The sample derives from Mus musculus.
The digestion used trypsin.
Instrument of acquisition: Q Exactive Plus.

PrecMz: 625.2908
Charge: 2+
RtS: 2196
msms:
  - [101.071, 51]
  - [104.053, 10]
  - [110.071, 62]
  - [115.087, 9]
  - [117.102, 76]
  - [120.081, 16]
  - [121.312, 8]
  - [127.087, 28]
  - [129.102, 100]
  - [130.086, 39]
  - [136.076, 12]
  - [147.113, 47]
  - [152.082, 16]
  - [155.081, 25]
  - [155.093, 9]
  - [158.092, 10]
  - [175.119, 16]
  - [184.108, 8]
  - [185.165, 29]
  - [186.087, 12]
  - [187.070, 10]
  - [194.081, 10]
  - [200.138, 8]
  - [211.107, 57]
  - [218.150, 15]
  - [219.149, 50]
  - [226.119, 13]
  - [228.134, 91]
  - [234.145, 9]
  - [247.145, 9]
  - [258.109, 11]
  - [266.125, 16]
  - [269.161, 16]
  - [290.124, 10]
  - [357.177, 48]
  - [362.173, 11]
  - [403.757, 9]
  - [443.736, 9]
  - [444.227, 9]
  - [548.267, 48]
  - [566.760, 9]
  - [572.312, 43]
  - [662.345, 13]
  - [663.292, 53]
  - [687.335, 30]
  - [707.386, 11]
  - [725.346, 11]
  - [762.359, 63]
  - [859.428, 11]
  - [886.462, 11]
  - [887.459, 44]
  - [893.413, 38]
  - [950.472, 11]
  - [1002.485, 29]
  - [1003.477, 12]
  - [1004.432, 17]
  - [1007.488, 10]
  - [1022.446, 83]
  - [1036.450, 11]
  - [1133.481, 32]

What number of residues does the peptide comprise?
Its length is 11 residues.

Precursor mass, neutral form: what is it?
In daltons, 1248.567, from (m/z − 1.00728) × 2.

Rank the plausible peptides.
1) VQEMVDSNEAK (0.99)

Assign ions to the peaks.
- 101.071: imm Q
- 104.053: imm M
- 129.102: y1-H2O
- 130.086: y1-NH3
- 147.113: y1
- 200.138: a2
- 211.107: b2-NH3
- 218.150: y2
- 228.134: b2
- 258.109: int QE
- 266.125: y5-NH3++
- 357.177: b3
- 548.267: y5
- 663.292: y6
- 762.359: y7
- 1004.432: y9-H2O
- 1022.446: y9
- 1133.481: y10-NH3

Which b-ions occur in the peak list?
b2 and b3.

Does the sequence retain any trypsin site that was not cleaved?
No missed sites.